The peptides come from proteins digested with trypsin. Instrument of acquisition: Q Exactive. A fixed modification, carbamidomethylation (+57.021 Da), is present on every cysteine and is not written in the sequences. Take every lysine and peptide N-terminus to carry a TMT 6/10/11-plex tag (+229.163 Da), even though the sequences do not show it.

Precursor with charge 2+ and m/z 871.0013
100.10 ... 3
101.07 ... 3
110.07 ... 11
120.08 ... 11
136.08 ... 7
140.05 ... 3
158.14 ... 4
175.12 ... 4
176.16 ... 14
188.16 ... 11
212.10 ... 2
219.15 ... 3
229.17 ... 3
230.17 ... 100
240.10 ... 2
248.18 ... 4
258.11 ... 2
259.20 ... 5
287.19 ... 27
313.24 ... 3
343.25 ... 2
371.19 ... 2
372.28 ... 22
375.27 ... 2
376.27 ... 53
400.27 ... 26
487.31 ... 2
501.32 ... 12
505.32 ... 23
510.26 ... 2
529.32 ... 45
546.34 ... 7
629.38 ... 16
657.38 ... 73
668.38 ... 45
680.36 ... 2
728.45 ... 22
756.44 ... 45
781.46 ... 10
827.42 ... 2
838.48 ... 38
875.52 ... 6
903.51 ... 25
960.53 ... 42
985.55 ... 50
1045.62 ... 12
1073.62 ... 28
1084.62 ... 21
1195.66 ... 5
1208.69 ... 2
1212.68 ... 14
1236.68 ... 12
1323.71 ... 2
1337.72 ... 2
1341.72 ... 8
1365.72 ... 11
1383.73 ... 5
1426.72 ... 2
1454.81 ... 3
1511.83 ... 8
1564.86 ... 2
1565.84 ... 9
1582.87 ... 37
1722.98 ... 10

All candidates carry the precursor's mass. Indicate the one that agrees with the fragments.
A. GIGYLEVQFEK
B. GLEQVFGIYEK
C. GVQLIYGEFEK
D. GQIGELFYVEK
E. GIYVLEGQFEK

B, which is GLEQVFGIYEK. Per candidate, the matched b and y ions number 8 for A, 20 for B, 6 for C, 6 for D and 8 for E.

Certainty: 0.99
Interpreted peaks: 101.07 [immonium Q], 120.08 [immonium F], 136.08 [immonium Y], 230.17 [intact tag], 240.10 [internal-EQ-H2O], 258.11 [internal-EQ], 259.20 [a1], 287.19 [b1], 371.19 [internal-LEQ], 372.28 [a2], 376.27 [y1], 400.27 [b2], 487.31 [y2-H2O], 501.32 [a3], 505.32 [y2], 529.32 [b3], 629.38 [a4], 657.38 [b4], 668.38 [y3], 728.45 [a5], 756.44 [b5], 781.46 [y4], 838.48 [y5], 875.52 [a6], 903.51 [b6], 960.53 [b7], 985.55 [y6], 1045.62 [a8], 1073.62 [b8], 1084.62 [y7], 1195.66 [y8-NH3], 1208.69 [a9], 1212.68 [y8], 1236.68 [b9], 1323.71 [y9-H2O], 1337.72 [a10], 1341.72 [y9], 1365.72 [b10], 1454.81 [y10]